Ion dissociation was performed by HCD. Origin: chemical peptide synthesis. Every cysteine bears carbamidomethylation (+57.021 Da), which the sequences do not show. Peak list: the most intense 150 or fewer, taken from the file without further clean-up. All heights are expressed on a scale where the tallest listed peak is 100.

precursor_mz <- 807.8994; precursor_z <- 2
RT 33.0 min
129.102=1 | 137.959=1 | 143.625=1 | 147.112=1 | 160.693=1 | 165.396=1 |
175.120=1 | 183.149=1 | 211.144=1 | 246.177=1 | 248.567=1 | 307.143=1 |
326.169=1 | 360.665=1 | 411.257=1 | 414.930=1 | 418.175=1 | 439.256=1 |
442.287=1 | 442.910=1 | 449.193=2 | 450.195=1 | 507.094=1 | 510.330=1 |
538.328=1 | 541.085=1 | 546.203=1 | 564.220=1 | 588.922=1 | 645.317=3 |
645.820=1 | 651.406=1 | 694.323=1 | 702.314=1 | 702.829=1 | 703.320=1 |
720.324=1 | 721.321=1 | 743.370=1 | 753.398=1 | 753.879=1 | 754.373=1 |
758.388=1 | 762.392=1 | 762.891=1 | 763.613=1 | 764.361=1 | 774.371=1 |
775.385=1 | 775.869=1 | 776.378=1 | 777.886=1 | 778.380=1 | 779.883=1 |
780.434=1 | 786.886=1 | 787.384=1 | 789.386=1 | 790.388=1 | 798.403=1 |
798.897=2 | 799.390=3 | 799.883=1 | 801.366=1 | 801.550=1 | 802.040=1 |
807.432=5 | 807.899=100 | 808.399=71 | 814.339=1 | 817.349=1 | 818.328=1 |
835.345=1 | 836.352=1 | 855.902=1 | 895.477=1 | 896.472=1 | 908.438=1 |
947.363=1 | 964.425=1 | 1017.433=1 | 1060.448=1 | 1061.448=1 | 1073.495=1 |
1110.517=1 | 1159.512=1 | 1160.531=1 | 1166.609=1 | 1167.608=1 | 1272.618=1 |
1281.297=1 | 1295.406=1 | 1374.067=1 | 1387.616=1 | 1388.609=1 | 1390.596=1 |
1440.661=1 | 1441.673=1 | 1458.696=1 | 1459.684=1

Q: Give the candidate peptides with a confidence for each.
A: PIDLVIEDRDGGCR, 99%

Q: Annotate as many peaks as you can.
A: [(175.120, "y1"), (183.149, "a2"), (211.144, "b2"), (326.169, "b3"), (411.257, "a4"), (418.175, "y7^2+"), (439.256, "b4"), (449.193, "y4"), (450.195, "y4 iso1"), (510.330, "a5"), (538.328, "b5"), (546.203, "y5-H2O"), (564.220, "y5"), (645.317, "y11^2+"), (645.820, "y11^2+ iso1"), (651.406, "b6"), (694.323, "y12-NH3^2+"), (702.314, "y6-H2O"), (702.829, "y12^2+"), (720.324, "y6"), (798.897, "prec-H2O^2+"), (799.390, "prec-NH3^2+"), (807.899, "prec^2+"), (808.399, "prec^2+ iso1"), (817.349, "y7-H2O"), (818.328, "y7-NH3"), (835.345, "y7"), (836.352, "y7 iso1"), (895.477, "b8"), (947.363, "y8-NH3"), (1060.448, "y9-NH3"), (1061.448, "y9-NH3 iso1"), (1159.512, "y10-NH3"), (1166.609, "b10"), (1167.608, "b10 iso1"), (1272.618, "y11-NH3"), (1387.616, "y12-NH3"), (1388.609, "y12-NH3 iso1"), (1440.661, "b13"), (1441.673, "b13 iso1")]

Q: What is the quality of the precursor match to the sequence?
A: Error in ppm: +0.7 (calculated m/z 807.8989).

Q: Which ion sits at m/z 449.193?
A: m/z 449.193 is assigned as y4, that is, the last 4 residues (GGCR), charge 1+.